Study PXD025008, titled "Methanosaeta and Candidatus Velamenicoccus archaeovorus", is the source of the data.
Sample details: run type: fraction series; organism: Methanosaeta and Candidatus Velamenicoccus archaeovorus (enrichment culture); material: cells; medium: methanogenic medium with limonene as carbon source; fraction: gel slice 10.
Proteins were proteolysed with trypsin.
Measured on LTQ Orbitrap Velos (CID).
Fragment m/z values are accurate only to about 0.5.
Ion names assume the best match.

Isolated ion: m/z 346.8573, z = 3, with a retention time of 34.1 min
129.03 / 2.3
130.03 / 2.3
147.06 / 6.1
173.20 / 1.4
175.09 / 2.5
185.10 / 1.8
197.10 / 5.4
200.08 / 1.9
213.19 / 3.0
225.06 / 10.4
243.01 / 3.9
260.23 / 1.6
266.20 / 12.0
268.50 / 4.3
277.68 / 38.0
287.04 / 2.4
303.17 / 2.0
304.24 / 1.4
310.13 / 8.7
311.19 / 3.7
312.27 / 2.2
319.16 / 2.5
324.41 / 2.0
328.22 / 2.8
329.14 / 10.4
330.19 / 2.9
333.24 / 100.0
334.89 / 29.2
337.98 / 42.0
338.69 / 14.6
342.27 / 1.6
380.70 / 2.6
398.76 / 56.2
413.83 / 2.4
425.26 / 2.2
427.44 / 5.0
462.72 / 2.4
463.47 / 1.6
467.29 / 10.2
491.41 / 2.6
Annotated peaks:
175.09,y1+
425.26,y3+
277.68,y4++
398.76,y6++
266.20,y6+++
333.24,y5-H2O++
225.06,b2-H2O+
467.29,b4-H2O+
328.22,a3+
Likeliest peptide: ELLEEIHR (99%)
Molecular formula: C45H75N13O15 | Calculated monoisotopic mass: 1037.5506 Da | Precursor error: -0.5 ppm | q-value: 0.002 | Observed mass: 1037.550 Da | Order taken from the database: E1-L2, L3-E4, I6-H7